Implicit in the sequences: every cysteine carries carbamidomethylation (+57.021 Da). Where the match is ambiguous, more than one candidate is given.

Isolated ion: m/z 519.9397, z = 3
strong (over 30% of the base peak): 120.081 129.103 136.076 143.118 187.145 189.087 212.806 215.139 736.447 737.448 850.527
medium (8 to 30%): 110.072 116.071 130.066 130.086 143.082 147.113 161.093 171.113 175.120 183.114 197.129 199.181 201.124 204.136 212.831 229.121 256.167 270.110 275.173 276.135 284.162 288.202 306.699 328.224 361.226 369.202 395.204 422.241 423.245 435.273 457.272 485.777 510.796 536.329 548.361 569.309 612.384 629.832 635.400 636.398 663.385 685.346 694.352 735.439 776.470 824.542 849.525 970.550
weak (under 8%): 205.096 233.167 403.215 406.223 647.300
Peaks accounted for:
| m/z | ion |
|---|---|
| 175.120 | y1+ +R |
| 288.202 | y2+ +L |
| 435.273 | y3+ +F |
| 548.361 | y4+ +L |
| 663.385 | y5+ +D |
| 776.470 | y6+ +L |
| 457.272 | y7++ +H |
| 970.550 | y8+ +G |
| 485.777 | y8++ |
| 629.832 | y11++ +SSN |
| 694.352 | y12++ +E |
| 171.113 | b2+ +AV |
| 685.346 | y12-H2O++ |
| 143.118 | a2+ |
| 110.072 | H immonium |
| 120.081 | F immonium |
Top candidate: AVESSNGHLDLFLR, confident, 99%
Explained intensity: 29%
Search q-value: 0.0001
Order not shown by the fragments: A1-V2, S4-N6

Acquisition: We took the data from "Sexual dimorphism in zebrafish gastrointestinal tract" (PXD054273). Organism: Danio rerio. Recorded for this sample: material: gastrointestinal tract. Cleavage enzyme: trypsin. The instrument in this experiment was Q Exactive HF; ions were fragmented by HCD.